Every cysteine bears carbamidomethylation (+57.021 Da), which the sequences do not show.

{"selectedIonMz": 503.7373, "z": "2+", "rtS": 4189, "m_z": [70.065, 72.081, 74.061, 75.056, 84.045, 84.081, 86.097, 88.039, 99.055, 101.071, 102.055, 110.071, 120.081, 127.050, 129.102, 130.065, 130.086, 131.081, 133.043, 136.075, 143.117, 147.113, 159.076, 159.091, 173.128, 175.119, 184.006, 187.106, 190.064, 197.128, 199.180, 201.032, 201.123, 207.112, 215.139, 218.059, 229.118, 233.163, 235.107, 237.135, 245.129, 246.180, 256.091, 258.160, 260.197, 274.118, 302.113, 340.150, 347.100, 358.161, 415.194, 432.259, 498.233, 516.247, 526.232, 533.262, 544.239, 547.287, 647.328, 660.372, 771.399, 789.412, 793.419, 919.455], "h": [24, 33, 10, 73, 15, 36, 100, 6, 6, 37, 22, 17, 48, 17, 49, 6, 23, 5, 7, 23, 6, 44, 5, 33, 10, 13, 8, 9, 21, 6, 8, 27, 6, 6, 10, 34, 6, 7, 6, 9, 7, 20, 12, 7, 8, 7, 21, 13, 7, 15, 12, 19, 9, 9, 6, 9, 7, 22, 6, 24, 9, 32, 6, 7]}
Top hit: GCEIDWVK [secure, 99%]
Chemical formula: C44H67N11O14S
Backbone bonds with an ion: 6 of 7
From protein: NAP1L1 (MEDL_5331, A0A8S3Q040)
Residues: 273-280
Species: Mytilus edulis
Precursor neutral mass: 1005.460 Da
Residues whose order the peaks leave open: G1-C2
Assigned peaks: 147.113: y1+ +K, 246.180: y2+ +V, 432.259: y3+ +W, 547.287: y4+ +D, 660.372: y5+ +I, 789.412: y6+ +E, 218.059: b2+ +GC, 347.100: b3+ +E, 129.102: y1-H2O+, 130.086: y1-NH3+, 771.399: y6-H2O+, 190.064: a2+, 340.150: int EID-H2O, 358.161: int EID, 415.194: int IDW, 544.239: int EIDW, 72.081: imm. V, 84.045: imm. E-H2O, 84.081: imm. K-NH3, 86.097: imm. L/I, 88.039: imm. D, 102.055: imm. E, 133.043: imm. C(cam), 159.091: imm. W

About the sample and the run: The sample was taken from Mytilus edulis. Experimental condition: material: digestive gland mitochondria; extract: phosphoprotein enrichment; treatment: hypoxia-reoxygenation (10 min anoxia, 15 min reoxygenation). Enzyme: trypsin. The data come from Q Exactive.